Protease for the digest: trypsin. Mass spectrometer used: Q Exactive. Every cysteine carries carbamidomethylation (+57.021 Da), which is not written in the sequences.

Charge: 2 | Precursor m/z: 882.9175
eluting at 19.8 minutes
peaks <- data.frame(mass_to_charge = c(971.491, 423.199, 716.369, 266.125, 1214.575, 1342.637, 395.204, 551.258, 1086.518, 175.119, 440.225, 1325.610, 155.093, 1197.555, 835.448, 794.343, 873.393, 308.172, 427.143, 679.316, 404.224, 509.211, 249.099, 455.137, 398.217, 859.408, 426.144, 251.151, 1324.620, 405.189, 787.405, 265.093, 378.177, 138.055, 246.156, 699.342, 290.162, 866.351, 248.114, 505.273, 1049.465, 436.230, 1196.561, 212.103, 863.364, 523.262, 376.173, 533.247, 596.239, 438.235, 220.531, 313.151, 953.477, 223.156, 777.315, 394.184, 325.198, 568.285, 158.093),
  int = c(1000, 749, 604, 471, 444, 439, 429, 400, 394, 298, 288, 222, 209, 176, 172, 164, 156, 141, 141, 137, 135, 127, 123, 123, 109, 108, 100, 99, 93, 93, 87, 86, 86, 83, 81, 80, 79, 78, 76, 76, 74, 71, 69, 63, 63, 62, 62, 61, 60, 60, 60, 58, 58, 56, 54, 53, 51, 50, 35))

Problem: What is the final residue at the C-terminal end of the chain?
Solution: R, that is, arginine.

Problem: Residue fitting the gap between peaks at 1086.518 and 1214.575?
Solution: The interval measures 128.057 and matches glutamine (Q), residue mass 128.059.

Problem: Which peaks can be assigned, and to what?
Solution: 158.093 y1-NH3; 175.119 y1; 212.103 int(PN); 223.156 int(LH-CO); 246.156 y2; 251.151 int(LH); 266.125 int(HQ); 308.172 int(GLH); 313.151 int(PNT); 394.184 int(HQQ); 395.204 a4; 404.224 y4; 405.189 b4-H2O; 423.199 b4; 436.230 int(GLHQ); 505.273 y5; 509.211 int(HQQD); 523.262 a5; 533.247 b5-H2O; 551.258 b5; 679.316 b6; 699.342 y7-NH3; 716.369 y7; 777.315 b7-NH3; 787.405 y8; 794.343 b7; 863.364 b8-H2O; 953.477 y10-H2O; 971.491 y10; 1049.465 b10; 1086.518 y11; 1196.561 y12-H2O; 1197.555 y12-NH3; 1214.575 y12; 1324.620 y13-H2O; 1325.610 y13-NH3; 1342.637 y13

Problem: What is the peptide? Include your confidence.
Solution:
- DGLHQQDSPAPNTGTAR - 0.99

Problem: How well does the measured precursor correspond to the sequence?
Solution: Error in ppm: +1.0 (calculated m/z 882.9166).

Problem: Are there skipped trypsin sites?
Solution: It has none.

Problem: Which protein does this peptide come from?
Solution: Complement C5 (C5, A0A9L0RMF3), residues 1230 to 1246.

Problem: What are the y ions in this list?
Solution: y1, y2, y4, y5, y7, y8, y10, y11, y12 and y13.